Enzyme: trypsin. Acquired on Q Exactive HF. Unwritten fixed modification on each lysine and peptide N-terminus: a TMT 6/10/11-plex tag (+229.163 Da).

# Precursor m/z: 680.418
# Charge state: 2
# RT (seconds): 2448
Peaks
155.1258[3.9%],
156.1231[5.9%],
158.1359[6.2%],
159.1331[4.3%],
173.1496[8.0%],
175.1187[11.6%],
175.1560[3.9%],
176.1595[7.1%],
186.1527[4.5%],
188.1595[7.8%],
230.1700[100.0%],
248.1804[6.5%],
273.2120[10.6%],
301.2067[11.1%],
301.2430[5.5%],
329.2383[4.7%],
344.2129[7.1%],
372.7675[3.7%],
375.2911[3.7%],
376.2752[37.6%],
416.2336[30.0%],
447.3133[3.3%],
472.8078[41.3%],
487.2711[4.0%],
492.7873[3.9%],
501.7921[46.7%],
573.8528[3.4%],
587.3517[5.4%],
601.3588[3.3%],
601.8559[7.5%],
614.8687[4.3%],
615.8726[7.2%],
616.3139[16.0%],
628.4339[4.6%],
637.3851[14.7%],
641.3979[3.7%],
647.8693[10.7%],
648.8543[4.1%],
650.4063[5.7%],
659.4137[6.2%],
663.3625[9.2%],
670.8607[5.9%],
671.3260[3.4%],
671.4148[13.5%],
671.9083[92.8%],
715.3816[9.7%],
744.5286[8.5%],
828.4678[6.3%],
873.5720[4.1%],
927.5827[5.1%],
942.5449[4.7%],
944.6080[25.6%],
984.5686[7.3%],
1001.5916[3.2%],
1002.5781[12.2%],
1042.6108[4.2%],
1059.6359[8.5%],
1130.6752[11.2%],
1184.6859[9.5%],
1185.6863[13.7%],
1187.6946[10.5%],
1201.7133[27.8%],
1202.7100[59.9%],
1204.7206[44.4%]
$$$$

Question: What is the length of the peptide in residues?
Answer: Residues: 8.

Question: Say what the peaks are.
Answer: y1 (376.2752); y4 (744.5286); y4++ (372.7675); y5 (873.5720); y6 (944.6080); y6++ (472.8078); y7 (1059.6359); b1 (301.2067); b2 (416.2336); b3 (487.2711); b4 (616.3139); b5 (715.3816); b6 (828.4678); b7 (984.5686); b7++ (492.7873); y3-NH3 (628.4339); y6-NH3 (927.5827); y7-NH3 (1042.6108); a1 (273.2120); precursor-H2O++ (671.4148); precursor-NH3++ (671.9083); intact tag (230.1700)

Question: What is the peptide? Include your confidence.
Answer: ADAEVLRK
Conf.: 99%

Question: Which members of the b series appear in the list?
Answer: b1, b2, b3, b4, b5, b6 and b7.

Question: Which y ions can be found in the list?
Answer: y1, y4, y5, y6 and y7.